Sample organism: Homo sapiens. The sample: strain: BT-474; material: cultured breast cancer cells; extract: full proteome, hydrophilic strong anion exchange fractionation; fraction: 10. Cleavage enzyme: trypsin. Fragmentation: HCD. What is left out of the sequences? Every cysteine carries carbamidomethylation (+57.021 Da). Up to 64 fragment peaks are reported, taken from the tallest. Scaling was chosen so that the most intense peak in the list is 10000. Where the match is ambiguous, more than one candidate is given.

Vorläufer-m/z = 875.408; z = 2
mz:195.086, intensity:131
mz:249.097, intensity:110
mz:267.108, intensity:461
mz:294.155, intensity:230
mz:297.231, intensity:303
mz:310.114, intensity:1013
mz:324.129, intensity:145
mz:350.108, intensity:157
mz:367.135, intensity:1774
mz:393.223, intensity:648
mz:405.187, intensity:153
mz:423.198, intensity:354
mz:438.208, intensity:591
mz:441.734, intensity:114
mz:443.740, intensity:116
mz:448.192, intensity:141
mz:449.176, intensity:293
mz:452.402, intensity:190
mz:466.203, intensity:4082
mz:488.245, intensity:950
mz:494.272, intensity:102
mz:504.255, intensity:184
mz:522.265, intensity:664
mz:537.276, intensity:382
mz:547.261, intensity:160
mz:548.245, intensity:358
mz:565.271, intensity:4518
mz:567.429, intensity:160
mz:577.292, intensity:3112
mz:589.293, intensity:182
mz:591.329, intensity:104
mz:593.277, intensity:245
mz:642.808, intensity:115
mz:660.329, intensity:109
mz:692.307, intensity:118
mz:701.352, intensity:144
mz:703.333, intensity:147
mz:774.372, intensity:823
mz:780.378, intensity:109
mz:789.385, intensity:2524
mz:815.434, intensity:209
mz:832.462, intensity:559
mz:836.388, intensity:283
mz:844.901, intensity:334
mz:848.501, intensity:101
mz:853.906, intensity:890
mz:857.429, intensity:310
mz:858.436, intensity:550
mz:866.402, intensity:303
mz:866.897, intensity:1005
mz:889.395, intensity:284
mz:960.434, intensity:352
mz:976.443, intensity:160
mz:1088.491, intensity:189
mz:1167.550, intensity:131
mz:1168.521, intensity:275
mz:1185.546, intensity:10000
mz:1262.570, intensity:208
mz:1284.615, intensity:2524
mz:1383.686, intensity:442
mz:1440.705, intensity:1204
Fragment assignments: y11 = 1185.546 | b5 = 565.271 | b4 = 466.203 | y15²⁺ = 789.385 | y12 = 1284.615 | b3 = 367.135 | y14 = 1440.705 | b2 = 310.114 | prec-NH3²⁺ = 866.897 | y4 = 488.245 | y7 = 774.372 | internal HGVV = 393.223 | a4 = 438.208 | y13 = 1383.686 | a5 = 537.276 | y9 = 960.434 | prec-H2O²⁺ = 866.402 | y8 = 889.395 | y11-NH3 = 1168.521 | y11²⁺ = 593.277 | internal HGV = 294.155 | b12 = 1262.570 | y10 = 1088.491 | y5 = 589.293 | b9 = 976.443 | b5-H2O = 547.261 | b4-H2O = 448.192 | internal HG = 195.086 | y12²⁺ = 642.808 | y15-H2O²⁺ = 780.378 | y6 = 660.329
Top hit: (carb)-EHGVVPQADNATPSER
Certainty: 99%
Formula: C71H112N24O28 | Monoisotopic mass: 1748.8078 Da | Bond coverage: 12 of 15 | Protein: DnaJ homolog subfamily C member 2 (DNAJC2, Q99543) | Organism: Homo sapiens | Measured neutral mass: 1748.801 Da | Stretches of unproven order: P13-R16